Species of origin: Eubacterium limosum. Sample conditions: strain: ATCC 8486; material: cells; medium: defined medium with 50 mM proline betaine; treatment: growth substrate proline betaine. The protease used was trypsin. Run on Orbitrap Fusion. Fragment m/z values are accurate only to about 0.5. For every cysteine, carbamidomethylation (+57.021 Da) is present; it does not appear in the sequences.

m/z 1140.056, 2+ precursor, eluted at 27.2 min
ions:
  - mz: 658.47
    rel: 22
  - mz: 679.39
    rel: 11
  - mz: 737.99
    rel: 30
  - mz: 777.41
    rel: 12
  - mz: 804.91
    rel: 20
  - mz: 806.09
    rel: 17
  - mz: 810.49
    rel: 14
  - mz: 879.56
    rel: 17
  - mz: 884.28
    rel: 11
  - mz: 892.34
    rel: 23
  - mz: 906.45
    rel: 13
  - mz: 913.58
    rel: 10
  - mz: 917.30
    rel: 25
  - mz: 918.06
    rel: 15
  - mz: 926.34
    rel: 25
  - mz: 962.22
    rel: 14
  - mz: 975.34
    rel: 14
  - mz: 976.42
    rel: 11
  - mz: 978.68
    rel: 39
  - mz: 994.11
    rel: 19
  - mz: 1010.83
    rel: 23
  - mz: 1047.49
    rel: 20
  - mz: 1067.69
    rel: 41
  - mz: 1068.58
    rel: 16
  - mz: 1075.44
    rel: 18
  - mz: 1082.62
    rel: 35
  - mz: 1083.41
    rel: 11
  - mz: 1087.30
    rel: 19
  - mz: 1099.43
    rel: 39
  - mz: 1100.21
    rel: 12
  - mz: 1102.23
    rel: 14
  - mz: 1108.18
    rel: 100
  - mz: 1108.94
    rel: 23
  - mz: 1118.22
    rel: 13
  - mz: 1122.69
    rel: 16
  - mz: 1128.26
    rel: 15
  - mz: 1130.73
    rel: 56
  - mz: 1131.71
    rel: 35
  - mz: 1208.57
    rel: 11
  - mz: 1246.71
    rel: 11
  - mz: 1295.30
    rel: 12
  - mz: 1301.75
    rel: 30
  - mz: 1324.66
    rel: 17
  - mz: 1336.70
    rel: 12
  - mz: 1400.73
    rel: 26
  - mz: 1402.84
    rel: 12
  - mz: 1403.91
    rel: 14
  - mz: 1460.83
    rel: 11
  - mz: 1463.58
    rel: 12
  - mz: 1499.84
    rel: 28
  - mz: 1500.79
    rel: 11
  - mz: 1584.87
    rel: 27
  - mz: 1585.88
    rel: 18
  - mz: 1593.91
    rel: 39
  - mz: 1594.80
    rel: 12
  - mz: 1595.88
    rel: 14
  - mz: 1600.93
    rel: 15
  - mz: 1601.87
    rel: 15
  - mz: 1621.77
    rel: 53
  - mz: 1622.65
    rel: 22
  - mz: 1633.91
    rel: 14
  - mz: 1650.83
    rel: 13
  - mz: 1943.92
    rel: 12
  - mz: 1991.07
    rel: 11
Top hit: DANGAHITVVSM[Oxidation]GPPQADDVLR [confident]
Formula: C95H155N29O34S
Calculated mass: 2278.1012 Da
Explained intensity: 28%
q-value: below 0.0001
From protein: Electron transfer flavoprotein small subunit (B2M23_01175, A0AAC9W1U6)
Residues: 50-71
Observed mass: 2278.097 Da
Stretches of unproven order: A2-A5, H6-I7, S11-M12, G13-P14, P15-R22
Interpreted peaks: b7 = 679.39; b9 = 879.56; y8 = 913.58; y17++ = 926.34; b10 = 978.68; y10 = 1067.69; y10 isotope = 1068.58; y21++ = 1082.62; prec-H2O++ = 1130.73; y12 = 1301.75; y13 = 1400.73; y14 = 1499.84; y14 isotope = 1500.79; y15 = 1600.93; y15 isotope = 1601.87